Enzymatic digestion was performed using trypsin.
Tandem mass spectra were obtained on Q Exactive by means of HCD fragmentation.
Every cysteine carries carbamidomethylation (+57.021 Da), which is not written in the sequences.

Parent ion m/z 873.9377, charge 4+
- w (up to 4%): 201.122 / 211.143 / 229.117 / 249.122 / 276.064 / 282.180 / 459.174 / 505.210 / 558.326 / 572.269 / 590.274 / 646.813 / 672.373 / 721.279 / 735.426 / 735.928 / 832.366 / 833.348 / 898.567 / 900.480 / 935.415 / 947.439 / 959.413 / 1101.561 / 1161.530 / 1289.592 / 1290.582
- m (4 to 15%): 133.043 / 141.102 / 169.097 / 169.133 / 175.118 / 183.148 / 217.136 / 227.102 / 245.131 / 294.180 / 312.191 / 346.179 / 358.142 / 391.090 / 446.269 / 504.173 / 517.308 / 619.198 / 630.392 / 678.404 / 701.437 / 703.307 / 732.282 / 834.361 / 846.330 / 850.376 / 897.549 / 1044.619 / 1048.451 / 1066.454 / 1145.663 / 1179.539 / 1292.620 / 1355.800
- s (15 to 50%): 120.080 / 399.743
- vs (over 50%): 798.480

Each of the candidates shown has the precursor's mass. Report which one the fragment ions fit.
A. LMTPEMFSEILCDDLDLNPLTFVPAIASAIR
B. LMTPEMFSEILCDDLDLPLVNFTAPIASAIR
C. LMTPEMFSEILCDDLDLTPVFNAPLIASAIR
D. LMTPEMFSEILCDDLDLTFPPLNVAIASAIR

Choice A (LMTPEMFSEILCDDLDLNPLTFVPAIASAIR). Count of matched b and y ions: 20 for A, 15 for B, 13 for C and 14 for D.

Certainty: very strong
Explained peaks:
- immonium F, 120.080
- immonium C(cam), 133.043
- int(PA-CO), 141.102
- int(PA), 169.097
- y1, 175.118
- int(PL-CO), 183.148
- int(DL-CO), 201.122
- int(PL), 211.143
- a2, 217.136
- int(PE), 227.102
- int(DL), 229.117
- b2, 245.131
- int(TF), 249.122
- int(CD), 276.064
- int(PAI), 282.180
- int(PLT-H2O), 294.180
- int(PLT), 312.191
- b3, 346.179
- int(PEM), 358.142
- int(CDD), 391.090
- y8²⁺, 399.743
- y4, 446.269
- int(DDLD), 459.174
- int(LCDD), 504.173
- int(PEMF), 505.210
- y5, 517.308
- int(PLTFV), 558.326
- b5, 572.269
- y6, 630.392
- y13²⁺, 678.404
- b6, 703.307
- int(PEMFSE), 721.279
- y14²⁺, 735.426
- y14²⁺ isotope, 735.928
- y8, 798.480
- b7-H2O, 832.366
- b7, 850.376
- y9, 897.549
- y10, 1044.619
- b9-H2O, 1048.451
- b9, 1066.454
- y11, 1145.663
- b10-H2O, 1161.530
- b10, 1179.539
- b11, 1292.620
- y13, 1355.800